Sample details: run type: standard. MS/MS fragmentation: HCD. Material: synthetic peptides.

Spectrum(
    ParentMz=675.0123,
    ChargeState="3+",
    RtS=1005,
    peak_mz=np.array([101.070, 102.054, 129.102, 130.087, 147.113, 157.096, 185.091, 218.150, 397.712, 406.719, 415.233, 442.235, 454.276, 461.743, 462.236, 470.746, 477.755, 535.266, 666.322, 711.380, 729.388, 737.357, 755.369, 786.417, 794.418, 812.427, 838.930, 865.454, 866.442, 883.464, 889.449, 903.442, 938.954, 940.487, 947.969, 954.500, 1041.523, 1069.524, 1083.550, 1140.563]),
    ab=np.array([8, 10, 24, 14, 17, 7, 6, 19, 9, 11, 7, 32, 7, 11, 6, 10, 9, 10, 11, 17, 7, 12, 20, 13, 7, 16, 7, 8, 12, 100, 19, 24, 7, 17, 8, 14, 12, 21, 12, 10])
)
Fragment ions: y(1) +K = 147.113 | y(2) +A = 218.150 | y(6) = 729.388 | y(7) +G = 786.417 | y(8) +P = 883.464 | y(8)++ = 442.235 | y(9) +A = 954.500 | y(9)++ = 477.755 | y(10) +E = 1083.550 | b(2) +SP = 185.091 | b(4) +LR = 454.276 | b(6) +QE = 711.380 | b(7) +T = 812.427 | b(7)++ = 406.719 | b(8) +Q = 940.487 | b(8)++ = 470.746 | b(9) +E = 1069.524 | b(9)++ = 535.266 | b(10) +A = 1140.563 | b(15)++ = 838.930 | b(16)++ +E = 903.442 | b(17)++ +A = 938.954 | y(1)-H2O = 129.102 | y(1)-NH3 = 130.087 | y(8)-H2O = 865.454 | y(8)-NH3 = 866.442 | b(7)-H2O = 794.418 | b(7)-H2O++ = 397.712 | b(8)-H2O++ = 461.743 | b(8)-NH3++ = 462.236 | a(2) = 157.096 | internal-PGPREE = 666.322 | imm(Q) = 101.070 | imm(E) = 102.054
Candidates: {"SPLRQETQEAPGPREEAK": 0.99}
Modifications: none
Calculated mass: 2022.0130 Da
Error: +1.0 ppm
Bonds covered: 12 of 17
Observed mass: 2022.015 Da